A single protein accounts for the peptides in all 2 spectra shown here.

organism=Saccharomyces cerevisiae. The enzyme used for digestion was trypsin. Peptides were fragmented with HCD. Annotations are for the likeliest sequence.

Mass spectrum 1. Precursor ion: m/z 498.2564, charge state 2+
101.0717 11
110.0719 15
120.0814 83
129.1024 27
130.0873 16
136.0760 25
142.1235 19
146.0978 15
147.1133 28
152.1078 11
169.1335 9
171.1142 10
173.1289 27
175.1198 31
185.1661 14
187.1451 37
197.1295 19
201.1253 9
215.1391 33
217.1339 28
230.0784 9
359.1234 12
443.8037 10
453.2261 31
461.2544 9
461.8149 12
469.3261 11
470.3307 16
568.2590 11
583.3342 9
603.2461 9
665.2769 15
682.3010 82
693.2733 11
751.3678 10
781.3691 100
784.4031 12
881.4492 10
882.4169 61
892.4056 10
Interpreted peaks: y1 (175.1198) | y3 (453.2261) | y4 (568.2590) | y5 (682.3010) | y6 (781.3691) | y7 (882.4169) | b2 (215.1391) | y5-NH3 (665.2769) | b2-H2O (197.1295) | a2 (187.1451) | int. TV-CO (173.1289) | int. TV (201.1253) | int. ND (230.0784) | immonium F (120.0814)
ID: LTVNDFMR
Estimated probability: 0.99

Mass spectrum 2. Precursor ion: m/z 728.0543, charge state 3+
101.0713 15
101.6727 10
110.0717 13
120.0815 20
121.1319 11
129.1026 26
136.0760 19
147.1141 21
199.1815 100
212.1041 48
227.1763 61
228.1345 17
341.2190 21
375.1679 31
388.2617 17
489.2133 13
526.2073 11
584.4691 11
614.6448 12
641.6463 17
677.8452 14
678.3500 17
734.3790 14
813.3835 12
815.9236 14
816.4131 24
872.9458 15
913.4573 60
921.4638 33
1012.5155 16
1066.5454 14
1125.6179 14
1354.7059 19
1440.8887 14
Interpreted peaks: y1 (147.1141) | y3 (388.2617) | y7 (913.4573) | y8 (1012.5155) | y9 (1125.6179) | y11²⁺ (677.8452) | y12²⁺ (734.3790) | y13²⁺ (815.9236) | y14²⁺ (872.9458) | y15²⁺ (921.4638) | y15³⁺ (614.6448) | b2 (227.1763) | b3 (341.2190) | y1-H2O (129.1026) | a2 (199.1815) | int. NP (212.1041) | int. LN (228.1345) | int. PNY (375.1679) | int. NPNY (489.2133) | int. HQME (526.2073) | immonium Q (101.0713) | immonium H (110.0717) | immonium Y (136.0760) | y11²⁺ M+1 (678.3500)
ID: ILNPNYLNDLVHQMELQK
Estimated probability: 0.99

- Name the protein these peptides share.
  Mitochondrial aspartate-glutamate transporter AGC1 (AGC1, Q12482).

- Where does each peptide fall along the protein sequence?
  ILNPNYLNDLVHQMELQK (495-512), LTVNDFMR (605-612).

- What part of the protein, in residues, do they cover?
  They account for 26 of the protein's 902 residues (3%).